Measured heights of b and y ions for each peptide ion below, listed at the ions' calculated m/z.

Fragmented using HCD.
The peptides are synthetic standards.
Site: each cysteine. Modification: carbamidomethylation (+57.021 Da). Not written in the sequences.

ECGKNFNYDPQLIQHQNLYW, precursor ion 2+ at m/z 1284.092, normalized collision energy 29
290.081	14	b2
368.160	12	y2
475.197	9	b4
589.240	27	b5
736.308	29	b6
860.405	51	y6
986.952	9	b16^2+
988.464	29	y7
1043.974	16	b17^2+
1100.516	14	b18^2+
1101.548	10	y8
1128.442	95	b9
1182.047	10	b19^2+
1214.632	11	y9
1439.743	100	y11

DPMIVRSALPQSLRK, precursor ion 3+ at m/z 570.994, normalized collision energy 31
147.113	28	y1
213.087	16	b2
344.127	17	b3
364.724	100	y6^2+
400.210	4	b7^2+
421.266	5	y7^2+
435.729	18	b8^2+
457.212	9	b4
492.271	10	b9^2+
500.301	5	y9^2+
503.330	23	y4
578.352	11	y10^2+
627.886	62	y11^2+
631.389	18	y5
684.428	58	y12^2+
728.441	91	y6
749.948	61	y13^2+
870.450	26	b8
983.534	38	b9

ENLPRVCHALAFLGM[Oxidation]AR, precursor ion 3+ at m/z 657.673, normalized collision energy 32
175.119	42	y1
244.093	24	b2
357.177	5	b3
450.213	22	y4
503.748	76	b8^2+
539.267	100	b9^2+
563.297	26	y5
595.809	38	b10^2+
631.327	34	b11^2+
704.861	20	b12^2+
710.365	36	y6
759.395	5	y13^2+
761.403	9	b13^2+
781.403	42	y7
807.921	21	y14^2+
863.432	6	b15^2+
864.463	6	y15^2+
869.430	38	b7
894.487	27	y8
965.524	10	y9
1006.489	6	b8

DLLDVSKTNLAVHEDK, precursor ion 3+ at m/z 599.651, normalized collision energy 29
147.113	5	y1
229.118	71	b2
262.140	9	y2
264.624	2	y4^2+
314.158	2	y5^2+
342.202	7	b3
349.677	2	y6^2+
391.182	7	y3
406.219	1	y7^2+
457.229	7	b4
493.761	1	b9^2+
513.764	2	y9^2+
528.241	24	y4
550.303	1	b10^2+
556.298	3	b5
577.812	10	y10^2+
585.822	1	b11^2+
621.328	37	y11^2+
627.310	15	y5
670.862	36	y12^2+
698.347	20	y6
703.886	1	b13^2+
728.376	100	y13^2+
768.407	1	b14^2+
784.918	97	y14^2+
811.431	6	y7
825.920	2	b15^2+
872.472	1	b8
925.474	8	y8
986.515	4	b9
1026.521	18	y9
1154.616	3	y10
1241.648	4	y11

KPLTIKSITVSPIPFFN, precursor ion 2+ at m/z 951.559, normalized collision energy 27
280.129	10	y2
524.250	100	y4
553.371	4	b5
633.395	6	b12^2+
681.466	4	b6
689.937	13	b13^2+
734.387	8	y6
738.463	7	b14^2+
811.998	15	b15^2+
821.419	12	y7
881.582	7	b8
885.532	14	b16^2+
1081.698	17	b10
1168.730	16	b11
1378.867	46	b13

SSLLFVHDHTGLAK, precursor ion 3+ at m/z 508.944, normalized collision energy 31
147.113	23	y1
175.071	28	b2
218.150	12	y2
288.155	15	b3
371.198	3	y7^2+
388.255	5	y4
439.728	48	y8^2+
489.262	37	y9^2+
548.308	2	b5
562.796	82	y10^2+
569.288	2	b10^2+
619.338	100	y11^2+
626.362	11	y6
654.341	4	b12^2+
675.880	62	y12^2+
719.396	21	y13^2+
741.389	21	y7
878.448	26	y8
977.516	8	y9
1124.585	8	y10

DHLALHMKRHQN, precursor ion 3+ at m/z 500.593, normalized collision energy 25
133.061	36	y1
253.093	53	b2
344.182	6	b6^2+
366.177	15	b3
407.211	12	y6^2+
437.214	6	b4
475.741	6	y7^2+
532.283	12	y8^2+
567.801	57	y9^2+
620.330	11	b10^2+
624.343	100	y10^2+
682.374	6	y5
687.357	5	b6

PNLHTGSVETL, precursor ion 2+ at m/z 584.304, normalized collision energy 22
132.102	8	y1
212.103	3	b2
233.150	47	y2
325.187	3	b3
354.177	1	b7^2+
362.192	8	y3
403.711	4	b8^2+
461.261	1	y4
462.246	9	b4
468.233	35	b9^2+
518.757	100	b10^2+
548.293	1	y5
563.294	6	b5
605.314	3	y6
620.315	2	b6
706.362	7	y7
707.347	6	b7
806.416	15	b8
843.421	2	y8
935.458	49	b9
956.505	2	y9
1036.506	9	b10
1070.548	2	y10